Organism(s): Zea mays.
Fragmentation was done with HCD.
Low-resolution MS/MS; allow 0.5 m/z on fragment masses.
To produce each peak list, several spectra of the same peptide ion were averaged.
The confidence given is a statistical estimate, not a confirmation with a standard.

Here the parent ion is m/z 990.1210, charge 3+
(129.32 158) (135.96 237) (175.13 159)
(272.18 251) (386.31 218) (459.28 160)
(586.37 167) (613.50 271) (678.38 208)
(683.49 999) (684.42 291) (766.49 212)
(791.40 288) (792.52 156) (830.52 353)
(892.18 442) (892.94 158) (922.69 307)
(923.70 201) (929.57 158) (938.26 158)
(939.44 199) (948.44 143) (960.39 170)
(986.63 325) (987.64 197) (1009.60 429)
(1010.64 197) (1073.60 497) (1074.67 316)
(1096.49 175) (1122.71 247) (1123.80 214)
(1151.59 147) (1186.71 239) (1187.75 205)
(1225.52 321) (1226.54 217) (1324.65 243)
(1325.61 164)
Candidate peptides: {"M[+15.9949]DDHYISSMEVSGSNLLSGVM[+15.9949]PSINPR": 0.95}
Modified residues: oxidation on M1 and oxidation on M21; Formula: C123H198N34O45S3; Calculated mass: 2967.3412 Da; Intensity explained: 71%
Peak assignments: 175.13 y1; 272.18 y2; 386.31 y3; 586.37 y5; 683.49 y6; 830.52 y7; 929.57 y8; 986.63 y9; 1073.60 y10; 1186.71 y11; 678.38 b5; 791.40 b6; 1096.49 b9; 1225.52 b10; 613.50 b10²⁺; 1324.65 b11; 892.18 b16²⁺; 939.44 b17-H2O²⁺; 948.44 b17²⁺ or b8-NH3; 684.42 y6+i; 792.52 b6+i; 987.64 y9+i; 1074.67 y10+i; 1187.75 y11+i; 1226.54 b10+i; 1325.61 b11+i